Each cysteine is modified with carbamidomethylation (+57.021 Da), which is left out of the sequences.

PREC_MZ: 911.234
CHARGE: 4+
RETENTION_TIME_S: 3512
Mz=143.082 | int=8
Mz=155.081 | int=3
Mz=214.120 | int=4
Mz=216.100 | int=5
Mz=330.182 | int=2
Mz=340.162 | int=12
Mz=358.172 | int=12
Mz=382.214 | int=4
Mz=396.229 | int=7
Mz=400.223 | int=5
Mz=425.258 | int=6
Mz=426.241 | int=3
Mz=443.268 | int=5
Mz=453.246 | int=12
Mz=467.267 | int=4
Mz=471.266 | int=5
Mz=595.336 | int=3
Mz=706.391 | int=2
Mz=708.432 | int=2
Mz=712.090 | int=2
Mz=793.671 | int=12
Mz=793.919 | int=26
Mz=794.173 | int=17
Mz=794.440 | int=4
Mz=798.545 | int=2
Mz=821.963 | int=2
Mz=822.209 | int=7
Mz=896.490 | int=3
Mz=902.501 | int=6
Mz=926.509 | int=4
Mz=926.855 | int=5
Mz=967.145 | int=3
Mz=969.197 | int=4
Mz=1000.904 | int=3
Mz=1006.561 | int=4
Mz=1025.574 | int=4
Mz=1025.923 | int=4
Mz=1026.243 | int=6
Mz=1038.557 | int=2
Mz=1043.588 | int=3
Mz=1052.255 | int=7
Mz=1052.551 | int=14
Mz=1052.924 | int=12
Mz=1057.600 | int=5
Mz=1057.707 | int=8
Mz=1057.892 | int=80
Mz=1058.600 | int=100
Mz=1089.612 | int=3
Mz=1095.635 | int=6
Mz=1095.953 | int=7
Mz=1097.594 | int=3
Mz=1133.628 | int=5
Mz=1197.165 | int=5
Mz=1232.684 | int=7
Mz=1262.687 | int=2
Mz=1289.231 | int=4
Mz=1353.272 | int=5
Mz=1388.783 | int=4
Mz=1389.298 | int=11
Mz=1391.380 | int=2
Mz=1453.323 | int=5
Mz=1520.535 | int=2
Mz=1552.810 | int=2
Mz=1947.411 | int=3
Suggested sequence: AAAGSLPGLQAQLAQAEQRAQSLQEAAHQELNTLK - low
Observed mass: 3640.907 Da
Fragment ions: 143.082 = b2; 214.120 = b3; 216.100 = int(AGS); 340.162 = b5-H2O; 358.172 = b5; 453.246 = b6-H2O; 1057.892 = y29^3; 1232.684 = b14-NH3

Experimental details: This one is from Homo sapiens. Proteins were digested with trypsin. Precursors were fragmented using HCD.